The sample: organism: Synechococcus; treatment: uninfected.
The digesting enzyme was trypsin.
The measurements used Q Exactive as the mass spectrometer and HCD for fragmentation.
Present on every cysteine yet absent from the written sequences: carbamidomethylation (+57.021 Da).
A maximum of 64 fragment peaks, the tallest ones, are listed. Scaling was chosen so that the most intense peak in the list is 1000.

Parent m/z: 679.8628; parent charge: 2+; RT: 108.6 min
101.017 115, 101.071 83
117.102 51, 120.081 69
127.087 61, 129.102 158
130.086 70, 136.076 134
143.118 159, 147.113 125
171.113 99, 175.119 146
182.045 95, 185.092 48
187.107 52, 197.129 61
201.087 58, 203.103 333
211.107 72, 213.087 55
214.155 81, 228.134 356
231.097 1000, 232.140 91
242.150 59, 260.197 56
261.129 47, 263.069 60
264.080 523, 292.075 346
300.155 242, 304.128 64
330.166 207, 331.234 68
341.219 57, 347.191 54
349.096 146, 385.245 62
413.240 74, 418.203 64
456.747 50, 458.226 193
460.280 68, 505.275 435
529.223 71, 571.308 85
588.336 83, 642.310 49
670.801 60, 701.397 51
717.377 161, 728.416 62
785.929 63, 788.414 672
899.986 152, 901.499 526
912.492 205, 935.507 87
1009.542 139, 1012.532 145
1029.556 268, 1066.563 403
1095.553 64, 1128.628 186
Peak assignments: 147.113 = y1 +K, 260.197 = y2 +I, 331.234 = y3 +A, 460.280 = y4 +E, 588.336 = y5 +Q, 717.377 = y6 +E, 788.414 = y7 +A, 901.499 = y8 +I, 1029.556 = y9 +Q, 1128.628 = y10 +V, 231.097 = b2 +TE, 330.166 = b3 +V, 458.226 = b4 +Q, 571.308 = b5 +I, 129.102 = y1-H2O, 130.086 = y1-NH3, 1012.532 = y9-NH3, 213.087 = b2-H2O, 203.103 = a2, 201.087 = internal AE, 214.155 = internal QI-CO, 228.134 = internal VQ, 242.150 = internal QI, 341.219 = internal VQI, 101.071 = imm(Q)
Interpretation: TEVQIAEQEAIK
Reliability: 0.99
Modified residues: none; Mass error: +1.6 ppm; Matched intensity: 52%; Cleavages seen: 10 of 11; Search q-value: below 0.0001; Neutral mass: 1357.711 Da